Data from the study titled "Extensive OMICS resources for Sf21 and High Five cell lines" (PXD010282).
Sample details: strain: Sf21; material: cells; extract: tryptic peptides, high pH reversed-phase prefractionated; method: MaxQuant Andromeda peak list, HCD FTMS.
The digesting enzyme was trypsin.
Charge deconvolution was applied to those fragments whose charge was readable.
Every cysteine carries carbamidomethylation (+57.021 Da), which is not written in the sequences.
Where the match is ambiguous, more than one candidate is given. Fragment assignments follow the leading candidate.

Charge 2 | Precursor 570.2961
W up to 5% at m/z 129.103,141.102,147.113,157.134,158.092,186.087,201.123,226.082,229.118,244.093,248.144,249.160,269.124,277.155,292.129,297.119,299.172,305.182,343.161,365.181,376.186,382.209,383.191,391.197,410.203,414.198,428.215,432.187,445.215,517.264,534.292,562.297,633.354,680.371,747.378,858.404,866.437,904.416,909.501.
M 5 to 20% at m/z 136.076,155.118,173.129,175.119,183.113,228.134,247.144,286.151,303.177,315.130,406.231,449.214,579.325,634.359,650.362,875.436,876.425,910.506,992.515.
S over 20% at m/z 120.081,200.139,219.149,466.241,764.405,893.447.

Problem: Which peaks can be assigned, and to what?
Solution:
120.081	imm. F
136.076	imm. Y
158.092	y1-NH3
175.119	y1
186.087	int. NA
201.123	int. VE-CO
219.149	a2
226.082	int. EN-H2O
229.118	int. VE
244.093	int. EN
247.144	b2
249.160	int. IY-CO
277.155	int. IY
286.151	y2-NH3
292.129	int. YQ
297.119	int. ENA-H2O
299.172	int. NAI
303.177	y2
315.130	int. ENA
343.161	int. VEN
376.186	b3
414.198	int. VENA
428.215	int. ENAI
449.214	y3-NH3
466.241	y3
562.297	y4-NH3
579.325	y4
650.362	y5
747.378	y6-NH3
764.405	y6
875.436	y7-H2O
876.425	y7-NH3
893.447	y7
992.515	y8

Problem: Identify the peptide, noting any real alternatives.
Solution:
1. FVENAIYQR - 0.99